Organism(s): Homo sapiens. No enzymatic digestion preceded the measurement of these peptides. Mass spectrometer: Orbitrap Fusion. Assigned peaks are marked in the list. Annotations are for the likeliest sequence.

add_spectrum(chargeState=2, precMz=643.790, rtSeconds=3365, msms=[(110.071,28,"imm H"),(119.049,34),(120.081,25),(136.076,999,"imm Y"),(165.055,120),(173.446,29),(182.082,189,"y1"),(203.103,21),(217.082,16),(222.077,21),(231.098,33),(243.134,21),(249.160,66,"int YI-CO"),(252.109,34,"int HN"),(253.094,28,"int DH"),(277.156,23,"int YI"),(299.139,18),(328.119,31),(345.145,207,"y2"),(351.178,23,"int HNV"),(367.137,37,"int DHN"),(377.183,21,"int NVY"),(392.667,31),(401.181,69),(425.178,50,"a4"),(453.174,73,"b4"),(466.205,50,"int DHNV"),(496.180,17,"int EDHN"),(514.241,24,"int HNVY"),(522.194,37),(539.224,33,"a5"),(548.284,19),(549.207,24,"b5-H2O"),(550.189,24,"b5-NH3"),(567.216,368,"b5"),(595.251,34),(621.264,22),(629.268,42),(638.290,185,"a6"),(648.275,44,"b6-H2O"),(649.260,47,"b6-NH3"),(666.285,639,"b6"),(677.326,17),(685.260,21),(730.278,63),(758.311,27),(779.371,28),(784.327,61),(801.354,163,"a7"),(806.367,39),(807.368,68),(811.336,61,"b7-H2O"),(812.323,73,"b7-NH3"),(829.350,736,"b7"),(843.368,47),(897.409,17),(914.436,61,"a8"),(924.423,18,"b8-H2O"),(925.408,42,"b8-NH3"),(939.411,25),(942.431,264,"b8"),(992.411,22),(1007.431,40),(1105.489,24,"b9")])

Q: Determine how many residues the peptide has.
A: 10 amino acid residues.

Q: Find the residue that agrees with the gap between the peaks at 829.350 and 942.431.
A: Observed 113.081, residue mass 113.084, matched to leucine or isoleucine (L/I).

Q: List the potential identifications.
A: {"AEDHNVYIYY": 0.99}

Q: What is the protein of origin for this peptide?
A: Inositol hexakisphosphate and diphosphoinositol-pentakisphosphate kinase 1 (PPIP5K1, Q6PFW1), residues 202 to 211; the same sequence is also encoded elsewhere (other genes: 1).

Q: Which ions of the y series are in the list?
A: y1 and y2.

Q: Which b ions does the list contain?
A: b4, b5, b6, b7, b8 and b9.

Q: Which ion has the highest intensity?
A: The ion observed at m/z 136.076 is imm Y. It represents the immonium ion of tyrosine.